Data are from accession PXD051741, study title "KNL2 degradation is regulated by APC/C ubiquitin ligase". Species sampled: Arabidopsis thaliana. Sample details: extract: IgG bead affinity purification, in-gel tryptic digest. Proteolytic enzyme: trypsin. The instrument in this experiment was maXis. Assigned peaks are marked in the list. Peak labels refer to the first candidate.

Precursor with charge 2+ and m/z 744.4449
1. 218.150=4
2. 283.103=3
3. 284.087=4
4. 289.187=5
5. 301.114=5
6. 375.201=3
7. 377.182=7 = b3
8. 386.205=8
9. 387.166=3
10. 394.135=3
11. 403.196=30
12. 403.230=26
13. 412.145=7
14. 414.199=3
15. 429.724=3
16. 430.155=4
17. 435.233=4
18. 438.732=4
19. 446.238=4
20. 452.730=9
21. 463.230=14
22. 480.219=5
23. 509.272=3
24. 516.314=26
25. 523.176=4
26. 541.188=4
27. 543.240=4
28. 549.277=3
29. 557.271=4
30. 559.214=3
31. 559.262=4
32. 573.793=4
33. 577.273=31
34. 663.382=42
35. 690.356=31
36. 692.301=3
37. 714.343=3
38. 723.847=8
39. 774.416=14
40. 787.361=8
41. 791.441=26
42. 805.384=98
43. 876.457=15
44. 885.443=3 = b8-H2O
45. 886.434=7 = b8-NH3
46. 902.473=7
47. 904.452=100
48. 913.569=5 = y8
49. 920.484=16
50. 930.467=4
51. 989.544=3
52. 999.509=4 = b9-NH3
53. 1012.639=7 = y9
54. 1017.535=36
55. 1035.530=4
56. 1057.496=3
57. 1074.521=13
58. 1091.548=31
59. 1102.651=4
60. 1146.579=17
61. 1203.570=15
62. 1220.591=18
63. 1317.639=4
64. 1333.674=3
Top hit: VNYVVQEAIIVIK
ID confidence: 90%
PTMs: none
Molecular formula: C70H118N16O19
Mass error: -0.4 ppm
Observed mass: 1486.875 Da
Residues the ladder does not order: V1-Y3, Q6-K13